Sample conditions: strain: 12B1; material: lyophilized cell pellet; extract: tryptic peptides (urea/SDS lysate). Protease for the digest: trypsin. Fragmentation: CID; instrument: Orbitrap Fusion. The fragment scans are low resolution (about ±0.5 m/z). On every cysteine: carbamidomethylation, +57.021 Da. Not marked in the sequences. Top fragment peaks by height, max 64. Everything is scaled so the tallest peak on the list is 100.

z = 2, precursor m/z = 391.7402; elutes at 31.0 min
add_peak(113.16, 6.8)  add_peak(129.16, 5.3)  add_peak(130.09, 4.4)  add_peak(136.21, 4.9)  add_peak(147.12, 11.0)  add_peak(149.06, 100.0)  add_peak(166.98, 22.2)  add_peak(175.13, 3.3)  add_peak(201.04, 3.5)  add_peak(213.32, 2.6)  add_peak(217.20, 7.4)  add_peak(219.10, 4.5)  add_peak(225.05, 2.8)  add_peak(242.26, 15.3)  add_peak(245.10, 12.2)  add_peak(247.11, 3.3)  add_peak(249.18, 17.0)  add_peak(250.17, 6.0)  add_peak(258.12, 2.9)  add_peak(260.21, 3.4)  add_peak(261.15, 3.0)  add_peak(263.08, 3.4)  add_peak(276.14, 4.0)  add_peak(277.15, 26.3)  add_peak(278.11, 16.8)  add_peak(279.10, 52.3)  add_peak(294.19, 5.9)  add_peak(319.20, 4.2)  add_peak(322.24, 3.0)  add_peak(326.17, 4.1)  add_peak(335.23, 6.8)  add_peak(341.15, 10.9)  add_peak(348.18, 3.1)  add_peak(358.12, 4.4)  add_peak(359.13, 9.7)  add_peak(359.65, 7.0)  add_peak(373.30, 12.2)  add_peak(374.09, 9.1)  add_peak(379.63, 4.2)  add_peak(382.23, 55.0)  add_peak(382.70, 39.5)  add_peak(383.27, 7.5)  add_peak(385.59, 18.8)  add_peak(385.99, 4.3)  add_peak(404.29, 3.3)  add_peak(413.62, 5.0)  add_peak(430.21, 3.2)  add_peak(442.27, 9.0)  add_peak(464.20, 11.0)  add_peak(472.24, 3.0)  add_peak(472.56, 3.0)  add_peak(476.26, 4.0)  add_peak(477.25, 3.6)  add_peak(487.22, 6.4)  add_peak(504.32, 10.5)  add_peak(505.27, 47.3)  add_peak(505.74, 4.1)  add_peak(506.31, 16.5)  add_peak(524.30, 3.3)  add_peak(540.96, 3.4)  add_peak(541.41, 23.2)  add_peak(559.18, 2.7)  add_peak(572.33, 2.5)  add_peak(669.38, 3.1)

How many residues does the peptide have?
The peptide is 7 residues long.

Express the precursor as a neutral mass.
Neutral mass: 781.466 Da; formula: (m/z − 1.00728) × 2.

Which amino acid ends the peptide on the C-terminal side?
The residue is lysine (K).

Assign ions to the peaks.
147.12 (y1), 541.41 (y5), 669.38 (y6), 242.26 (b2), 524.30 (y5-NH3), 225.05 (b2-NH3), 341.15 (y3 or b3), 442.27 (y4 or b4), 382.70 (precursor-H2O(2+))

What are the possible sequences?
1. IQVTPPK (strong)